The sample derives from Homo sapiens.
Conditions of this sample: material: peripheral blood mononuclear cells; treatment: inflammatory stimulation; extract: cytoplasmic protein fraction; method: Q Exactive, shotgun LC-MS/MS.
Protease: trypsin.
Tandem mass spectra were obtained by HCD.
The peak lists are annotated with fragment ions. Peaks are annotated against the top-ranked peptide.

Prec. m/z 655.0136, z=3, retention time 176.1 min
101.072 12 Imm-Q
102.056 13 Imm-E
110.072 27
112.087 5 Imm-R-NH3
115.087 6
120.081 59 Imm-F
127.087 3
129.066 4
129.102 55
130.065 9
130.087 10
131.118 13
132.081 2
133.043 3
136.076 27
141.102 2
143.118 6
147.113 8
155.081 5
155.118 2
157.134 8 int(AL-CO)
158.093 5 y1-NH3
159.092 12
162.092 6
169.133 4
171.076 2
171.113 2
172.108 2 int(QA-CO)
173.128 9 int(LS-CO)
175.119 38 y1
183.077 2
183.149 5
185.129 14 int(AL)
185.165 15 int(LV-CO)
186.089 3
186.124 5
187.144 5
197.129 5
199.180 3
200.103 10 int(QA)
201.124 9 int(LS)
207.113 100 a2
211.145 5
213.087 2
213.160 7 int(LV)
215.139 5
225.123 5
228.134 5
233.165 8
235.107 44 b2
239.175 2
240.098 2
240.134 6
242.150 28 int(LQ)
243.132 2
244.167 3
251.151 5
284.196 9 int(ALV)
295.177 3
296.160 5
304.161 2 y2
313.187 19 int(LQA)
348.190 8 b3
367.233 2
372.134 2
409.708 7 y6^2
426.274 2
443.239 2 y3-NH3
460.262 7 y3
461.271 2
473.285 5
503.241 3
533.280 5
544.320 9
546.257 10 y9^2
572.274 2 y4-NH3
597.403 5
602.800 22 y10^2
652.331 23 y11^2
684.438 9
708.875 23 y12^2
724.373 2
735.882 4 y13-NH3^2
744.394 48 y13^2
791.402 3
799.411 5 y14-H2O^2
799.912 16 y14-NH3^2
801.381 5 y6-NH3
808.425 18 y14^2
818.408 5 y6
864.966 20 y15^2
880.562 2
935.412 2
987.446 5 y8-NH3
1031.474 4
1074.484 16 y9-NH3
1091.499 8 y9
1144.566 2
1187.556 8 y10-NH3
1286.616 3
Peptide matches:
1) SFLQALVLSGETQERER (very high)
Modified residues: none | Theoretical neutral mass: 1962.0171 Da | Precursor mass error: +1.0 ppm | Intensity explained: 65% | Backbone bonds with an ion: 11 of 16 | Protein match: PH and SEC7 domain-containing protein 4 (PSD4, Q8NDX1) | Residues: 641-657 | Measured neutral mass: 1962.019 Da